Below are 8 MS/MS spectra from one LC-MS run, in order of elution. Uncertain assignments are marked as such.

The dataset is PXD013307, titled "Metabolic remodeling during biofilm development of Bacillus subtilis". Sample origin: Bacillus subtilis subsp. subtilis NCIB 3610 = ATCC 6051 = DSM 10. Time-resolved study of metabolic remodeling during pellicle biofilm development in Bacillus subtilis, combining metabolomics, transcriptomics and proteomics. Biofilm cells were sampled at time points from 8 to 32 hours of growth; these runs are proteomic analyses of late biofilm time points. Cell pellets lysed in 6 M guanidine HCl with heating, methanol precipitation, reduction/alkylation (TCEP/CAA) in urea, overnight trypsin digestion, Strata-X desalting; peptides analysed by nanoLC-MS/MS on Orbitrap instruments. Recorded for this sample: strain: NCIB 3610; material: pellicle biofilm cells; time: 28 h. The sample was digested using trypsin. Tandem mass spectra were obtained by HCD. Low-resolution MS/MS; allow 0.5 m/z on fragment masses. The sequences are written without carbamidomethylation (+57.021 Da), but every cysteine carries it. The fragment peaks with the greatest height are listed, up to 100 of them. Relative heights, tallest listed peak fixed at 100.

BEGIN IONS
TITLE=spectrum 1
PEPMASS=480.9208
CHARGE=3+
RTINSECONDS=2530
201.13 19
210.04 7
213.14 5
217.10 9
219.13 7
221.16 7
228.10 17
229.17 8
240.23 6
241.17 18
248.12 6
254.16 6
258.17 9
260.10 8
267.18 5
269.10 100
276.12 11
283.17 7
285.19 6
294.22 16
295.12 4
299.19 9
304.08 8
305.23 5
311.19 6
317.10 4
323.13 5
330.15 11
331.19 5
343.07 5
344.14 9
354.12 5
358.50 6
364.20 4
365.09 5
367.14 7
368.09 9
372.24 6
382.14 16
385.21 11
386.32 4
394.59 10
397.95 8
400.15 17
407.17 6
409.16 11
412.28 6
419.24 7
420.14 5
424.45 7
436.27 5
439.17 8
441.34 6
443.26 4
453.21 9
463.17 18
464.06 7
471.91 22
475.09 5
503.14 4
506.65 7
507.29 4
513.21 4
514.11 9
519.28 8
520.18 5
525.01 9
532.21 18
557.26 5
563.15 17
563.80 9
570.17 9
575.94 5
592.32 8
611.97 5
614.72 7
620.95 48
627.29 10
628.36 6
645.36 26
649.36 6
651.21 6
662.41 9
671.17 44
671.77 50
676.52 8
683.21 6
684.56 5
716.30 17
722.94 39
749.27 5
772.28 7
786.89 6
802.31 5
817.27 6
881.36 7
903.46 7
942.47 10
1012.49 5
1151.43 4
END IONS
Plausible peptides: {"VTDLMK[Butyryl]IMYEK": "70%", "something unlisted": "30%"}
Peak identities: [(201.13, "b2"), (258.17, "y2-H2O"), (276.12, "y2"), (436.27, "b7++"), (439.17, "y3"), (441.34, "y6++"), (563.15, "y8++"), (570.17, "y4"), (620.95, "y9++"), (662.41, "y10-H2O++"), (671.77, "y10++"), (683.21, "y5"), (881.36, "y6"), (1012.49, "y7")]

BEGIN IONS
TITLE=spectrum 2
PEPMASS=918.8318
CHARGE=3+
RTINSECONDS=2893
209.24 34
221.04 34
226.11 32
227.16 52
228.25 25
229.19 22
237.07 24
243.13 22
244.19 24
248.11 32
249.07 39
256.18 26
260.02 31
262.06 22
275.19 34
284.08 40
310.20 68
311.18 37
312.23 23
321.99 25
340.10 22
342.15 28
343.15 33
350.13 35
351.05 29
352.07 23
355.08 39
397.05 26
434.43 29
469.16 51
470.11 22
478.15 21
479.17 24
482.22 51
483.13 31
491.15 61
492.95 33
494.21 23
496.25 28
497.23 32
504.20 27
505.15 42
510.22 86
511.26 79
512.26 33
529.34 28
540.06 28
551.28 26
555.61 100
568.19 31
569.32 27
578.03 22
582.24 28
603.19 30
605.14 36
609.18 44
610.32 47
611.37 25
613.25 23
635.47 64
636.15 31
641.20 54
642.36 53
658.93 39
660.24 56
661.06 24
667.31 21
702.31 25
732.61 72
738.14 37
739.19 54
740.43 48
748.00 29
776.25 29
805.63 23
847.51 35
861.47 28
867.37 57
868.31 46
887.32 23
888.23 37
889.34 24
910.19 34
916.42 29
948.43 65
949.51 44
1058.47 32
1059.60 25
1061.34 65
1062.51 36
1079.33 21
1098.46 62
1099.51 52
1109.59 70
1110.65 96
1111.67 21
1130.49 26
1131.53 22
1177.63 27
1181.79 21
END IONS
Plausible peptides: {"IREEIPELEVYLPQENVVVNDKK at M+1": "98%"}
Peak identities: [(275.19, "y2"), (434.43, "b7++"), (504.20, "y4"), (603.19, "y5"), (635.47, "y11++"), (641.20, "b5"), (702.31, "y6"), (867.37, "b7"), (887.32, "y15++"), (1109.59, "b9")]

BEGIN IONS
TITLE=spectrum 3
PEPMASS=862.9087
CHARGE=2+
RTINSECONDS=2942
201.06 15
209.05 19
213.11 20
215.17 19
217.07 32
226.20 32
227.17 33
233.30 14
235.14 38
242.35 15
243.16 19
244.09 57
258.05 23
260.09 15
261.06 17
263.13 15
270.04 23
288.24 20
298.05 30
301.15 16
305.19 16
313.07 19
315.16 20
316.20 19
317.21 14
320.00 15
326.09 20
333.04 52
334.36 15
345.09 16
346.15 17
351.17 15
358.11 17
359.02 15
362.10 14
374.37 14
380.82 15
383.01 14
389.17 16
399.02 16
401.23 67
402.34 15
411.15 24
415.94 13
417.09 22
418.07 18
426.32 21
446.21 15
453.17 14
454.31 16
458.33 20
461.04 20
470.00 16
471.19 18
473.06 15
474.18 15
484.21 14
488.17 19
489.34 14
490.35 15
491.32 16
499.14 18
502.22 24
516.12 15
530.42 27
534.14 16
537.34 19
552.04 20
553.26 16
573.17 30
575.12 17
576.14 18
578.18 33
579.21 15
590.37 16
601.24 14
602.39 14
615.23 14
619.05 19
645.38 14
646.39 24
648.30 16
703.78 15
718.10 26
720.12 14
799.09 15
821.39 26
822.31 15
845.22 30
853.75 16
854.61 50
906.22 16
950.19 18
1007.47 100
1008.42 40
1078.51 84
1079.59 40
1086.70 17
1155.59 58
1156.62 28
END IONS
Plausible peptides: {"KN[Deamidated]GCWAGETFGDLLR": "80%", "something unlisted": "20%"}
Peak identities: [(244.09, "b2"), (288.24, "y2"), (301.15, "b3"), (401.23, "y3"), (402.34, "y3 isotope"), (411.15, "y7++"), (461.04, "b4"), (516.12, "y4"), (573.17, "y5"), (821.39, "y7"), (822.31, "y7 isotope"), (1007.47, "y9"), (1008.42, "y9 isotope"), (1078.51, "y10"), (1079.59, "y10 isotope")]

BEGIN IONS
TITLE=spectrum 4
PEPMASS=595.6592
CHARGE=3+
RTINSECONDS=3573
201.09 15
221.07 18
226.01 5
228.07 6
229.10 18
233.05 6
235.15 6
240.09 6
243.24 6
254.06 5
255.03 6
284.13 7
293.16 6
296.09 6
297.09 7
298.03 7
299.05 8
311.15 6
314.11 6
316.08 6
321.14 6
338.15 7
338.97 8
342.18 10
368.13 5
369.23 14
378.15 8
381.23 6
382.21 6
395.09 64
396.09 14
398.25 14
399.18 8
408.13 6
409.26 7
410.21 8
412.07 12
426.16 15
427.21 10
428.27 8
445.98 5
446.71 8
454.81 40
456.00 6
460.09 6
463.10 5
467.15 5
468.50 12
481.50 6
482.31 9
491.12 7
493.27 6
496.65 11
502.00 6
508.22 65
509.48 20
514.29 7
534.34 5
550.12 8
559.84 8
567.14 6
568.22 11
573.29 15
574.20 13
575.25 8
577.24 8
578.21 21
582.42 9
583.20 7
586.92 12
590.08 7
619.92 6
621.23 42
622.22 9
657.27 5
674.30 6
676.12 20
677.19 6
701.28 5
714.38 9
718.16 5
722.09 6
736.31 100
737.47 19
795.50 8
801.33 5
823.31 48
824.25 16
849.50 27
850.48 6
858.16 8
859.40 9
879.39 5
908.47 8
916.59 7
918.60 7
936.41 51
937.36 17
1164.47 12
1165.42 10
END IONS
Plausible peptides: {"TFNK[Butyryl]DFLIDLIGYR": "75%", "something unlisted": "25%"}
Peak identities: [(221.07, "a2"), (338.15, "y2"), (378.15, "y3-NH3"), (395.09, "y3"), (396.09, "y3 isotope"), (412.07, "b6++"), (508.22, "y4"), (621.23, "y5"), (622.22, "y5 isotope"), (676.12, "b5"), (677.19, "b5 isotope"), (736.31, "y6"), (737.47, "y6 isotope"), (823.31, "b6"), (824.25, "b6 isotope"), (849.50, "y7"), (850.48, "y7 isotope"), (936.41, "b7"), (937.36, "b7 isotope"), (1164.47, "b9"), (1165.42, "b9 isotope")]

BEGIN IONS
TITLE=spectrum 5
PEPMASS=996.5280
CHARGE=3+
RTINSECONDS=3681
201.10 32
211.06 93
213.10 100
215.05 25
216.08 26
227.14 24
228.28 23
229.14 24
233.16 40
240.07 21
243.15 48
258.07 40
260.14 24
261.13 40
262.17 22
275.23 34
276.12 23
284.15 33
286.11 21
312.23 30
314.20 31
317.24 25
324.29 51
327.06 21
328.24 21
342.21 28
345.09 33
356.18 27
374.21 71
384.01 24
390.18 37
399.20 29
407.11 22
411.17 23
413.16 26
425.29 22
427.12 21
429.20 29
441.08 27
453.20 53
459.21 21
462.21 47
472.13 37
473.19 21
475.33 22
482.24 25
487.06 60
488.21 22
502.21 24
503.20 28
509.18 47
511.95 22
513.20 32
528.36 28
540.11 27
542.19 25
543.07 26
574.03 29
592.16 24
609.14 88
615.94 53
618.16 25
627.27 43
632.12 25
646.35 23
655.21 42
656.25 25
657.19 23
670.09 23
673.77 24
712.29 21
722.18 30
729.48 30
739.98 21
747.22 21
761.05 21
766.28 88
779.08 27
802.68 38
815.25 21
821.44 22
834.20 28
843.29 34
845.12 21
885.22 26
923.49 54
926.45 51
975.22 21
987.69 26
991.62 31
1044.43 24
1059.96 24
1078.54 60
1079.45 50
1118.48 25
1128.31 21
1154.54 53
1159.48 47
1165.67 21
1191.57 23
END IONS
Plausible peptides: {"VLVSDK[Butyryl]MSNDGLQPLIESDFIEIVQK": "75%", "something unlisted": "25%"}
Peak identities: [(213.10, "b2"), (275.23, "y2"), (284.15, "a3"), (312.23, "b3"), (356.18, "y3-H2O"), (374.21, "y3"), (399.20, "b4"), (729.48, "y6 or b13++"), (766.28, "y13++"), (843.29, "b7"), (991.62, "y8"), (1044.43, "b9"), (1078.54, "y9"), (1079.45, "y9 isotope"), (1159.48, "b10")]

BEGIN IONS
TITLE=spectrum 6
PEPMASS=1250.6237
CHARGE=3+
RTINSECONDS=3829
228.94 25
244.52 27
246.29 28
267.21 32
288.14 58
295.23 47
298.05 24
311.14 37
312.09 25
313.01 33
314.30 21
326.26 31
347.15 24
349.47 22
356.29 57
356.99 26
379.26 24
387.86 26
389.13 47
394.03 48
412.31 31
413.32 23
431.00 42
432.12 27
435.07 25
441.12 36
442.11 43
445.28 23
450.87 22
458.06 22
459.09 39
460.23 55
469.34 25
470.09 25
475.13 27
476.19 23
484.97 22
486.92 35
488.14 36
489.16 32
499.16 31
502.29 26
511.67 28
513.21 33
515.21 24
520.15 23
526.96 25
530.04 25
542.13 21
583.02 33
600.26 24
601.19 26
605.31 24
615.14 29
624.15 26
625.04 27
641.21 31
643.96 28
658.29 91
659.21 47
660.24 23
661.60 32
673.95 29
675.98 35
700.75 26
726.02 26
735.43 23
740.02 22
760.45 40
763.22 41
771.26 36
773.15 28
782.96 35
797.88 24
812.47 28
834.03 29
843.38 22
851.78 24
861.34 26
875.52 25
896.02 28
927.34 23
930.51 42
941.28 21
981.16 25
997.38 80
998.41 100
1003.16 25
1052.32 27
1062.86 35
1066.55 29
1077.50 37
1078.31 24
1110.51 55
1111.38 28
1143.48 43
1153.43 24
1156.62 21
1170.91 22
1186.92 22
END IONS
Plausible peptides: {"GNGTFAGAISSSLGGYGEYFESSTGQLIHTGTIVTLR at M+1": "85%", "something unlisted": "15%"}
Peak identities: [(228.94, "b3"), (288.14, "y2"), (389.13, "y3"), (488.14, "y4"), (530.04, "b6-H2O"), (601.19, "y5"), (605.31, "b7"), (843.38, "y8-NH3"), (997.38, "y9"), (1110.51, "y10"), (1111.38, "y10 isotope"), (1170.91, "b24++")]

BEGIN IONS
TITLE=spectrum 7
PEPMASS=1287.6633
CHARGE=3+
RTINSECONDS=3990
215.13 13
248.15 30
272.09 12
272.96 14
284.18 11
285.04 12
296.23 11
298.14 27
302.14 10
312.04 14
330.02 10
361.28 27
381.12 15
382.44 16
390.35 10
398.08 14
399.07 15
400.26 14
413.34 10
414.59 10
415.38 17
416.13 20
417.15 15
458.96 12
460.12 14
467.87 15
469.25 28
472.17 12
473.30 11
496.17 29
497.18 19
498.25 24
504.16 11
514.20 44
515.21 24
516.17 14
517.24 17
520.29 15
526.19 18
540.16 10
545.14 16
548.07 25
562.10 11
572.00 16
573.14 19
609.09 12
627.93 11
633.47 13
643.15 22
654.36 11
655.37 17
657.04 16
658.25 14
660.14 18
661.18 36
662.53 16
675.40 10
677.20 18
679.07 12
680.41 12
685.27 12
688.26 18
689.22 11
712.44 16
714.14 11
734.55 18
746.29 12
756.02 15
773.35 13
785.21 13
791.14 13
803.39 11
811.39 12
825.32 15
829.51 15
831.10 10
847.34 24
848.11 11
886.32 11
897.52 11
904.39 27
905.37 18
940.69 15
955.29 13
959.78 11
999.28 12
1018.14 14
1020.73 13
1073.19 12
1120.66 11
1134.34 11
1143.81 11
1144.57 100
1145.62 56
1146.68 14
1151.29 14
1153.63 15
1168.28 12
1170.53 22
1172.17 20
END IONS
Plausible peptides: {"ALLTDFWGPGLNSGPYEEKIITELAPEDDDLVLTK at M+1": "85%", "something unlisted": "15%"}
Peak identities: [(248.15, "y2"), (298.14, "b3"), (361.28, "y3"), (399.07, "b4"), (460.12, "y4"), (496.17, "b5-H2O"), (514.20, "b5"), (661.18, "b6"), (688.26, "y6"), (803.39, "y7"), (847.34, "b7"), (904.39, "b8"), (905.37, "b8 isotope"), (1144.57, "y10"), (1145.62, "y10 isotope")]

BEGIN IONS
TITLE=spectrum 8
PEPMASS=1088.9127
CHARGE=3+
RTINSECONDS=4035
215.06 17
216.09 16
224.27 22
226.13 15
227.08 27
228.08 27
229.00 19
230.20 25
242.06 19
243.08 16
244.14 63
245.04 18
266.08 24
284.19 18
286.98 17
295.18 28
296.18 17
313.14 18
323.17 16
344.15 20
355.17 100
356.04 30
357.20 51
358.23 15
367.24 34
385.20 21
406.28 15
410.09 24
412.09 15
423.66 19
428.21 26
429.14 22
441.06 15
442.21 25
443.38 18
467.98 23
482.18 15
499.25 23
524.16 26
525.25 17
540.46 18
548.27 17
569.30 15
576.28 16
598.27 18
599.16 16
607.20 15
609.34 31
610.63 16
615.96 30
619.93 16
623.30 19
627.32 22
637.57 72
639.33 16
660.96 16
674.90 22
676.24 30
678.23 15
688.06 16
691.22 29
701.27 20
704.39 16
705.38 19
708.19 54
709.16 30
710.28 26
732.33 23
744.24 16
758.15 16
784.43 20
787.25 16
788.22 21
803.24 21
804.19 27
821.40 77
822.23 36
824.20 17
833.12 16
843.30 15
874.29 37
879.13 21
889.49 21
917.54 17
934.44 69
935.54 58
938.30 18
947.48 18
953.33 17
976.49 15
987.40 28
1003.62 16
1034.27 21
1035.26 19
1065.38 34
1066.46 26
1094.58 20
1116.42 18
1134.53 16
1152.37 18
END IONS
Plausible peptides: {"ASHNNLALLMSQAGPSVTIEPVSYWVAALPK": "99%"}
Peak identities: [(226.13, "y2-H2O"), (227.08, "y2-NH3"), (244.14, "y2"), (355.17, "b7++"), (357.20, "y3"), (358.23, "y3 isotope"), (410.09, "b4"), (428.21, "y4"), (499.25, "y5"), (524.16, "b5"), (598.27, "y6"), (615.96, "y11++"), (676.24, "b13++"), (708.19, "b7"), (709.16, "b7 isotope"), (784.43, "y7"), (821.40, "b8"), (822.23, "b8 isotope"), (934.44, "b9"), (947.48, "y8"), (1065.38, "y30+++ or b10"), (1134.53, "b11-H2O")]